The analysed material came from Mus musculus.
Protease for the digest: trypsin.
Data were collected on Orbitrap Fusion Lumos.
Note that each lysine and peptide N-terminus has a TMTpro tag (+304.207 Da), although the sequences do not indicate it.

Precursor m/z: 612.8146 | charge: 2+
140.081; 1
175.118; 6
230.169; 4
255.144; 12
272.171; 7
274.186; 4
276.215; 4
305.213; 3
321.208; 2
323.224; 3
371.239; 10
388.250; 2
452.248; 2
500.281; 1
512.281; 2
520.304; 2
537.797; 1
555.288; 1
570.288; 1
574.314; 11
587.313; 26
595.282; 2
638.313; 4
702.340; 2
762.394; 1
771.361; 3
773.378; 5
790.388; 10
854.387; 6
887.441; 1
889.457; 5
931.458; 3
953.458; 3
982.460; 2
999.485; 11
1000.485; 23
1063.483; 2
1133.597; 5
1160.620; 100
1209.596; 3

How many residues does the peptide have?
8 residues in total.

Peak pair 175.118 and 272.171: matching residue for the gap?
That is a gap of 97.053, so it matches proline (P) (residue mass 97.053).

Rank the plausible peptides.
M(ox)ADSEVPR - near certain, 99%

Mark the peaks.
y1 at 175.12, y2 at 272.17, y3 at 371.24, y4 at 500.28, y5 at 587.31, y6 at 702.34, y7 at 773.38, b1 at 452.25, b3 at 638.31, b5 at 854.39, b6 at 953.46, y2-NH3 at 255.14, y5-NH3 at 570.29, b3-CH4SO at 574.31, b5-CH4SO at 790.39, b6-CH4SO at 889.46, whole tag at 305.21

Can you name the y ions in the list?
y1, y2, y3, y4, y5, y6 and y7.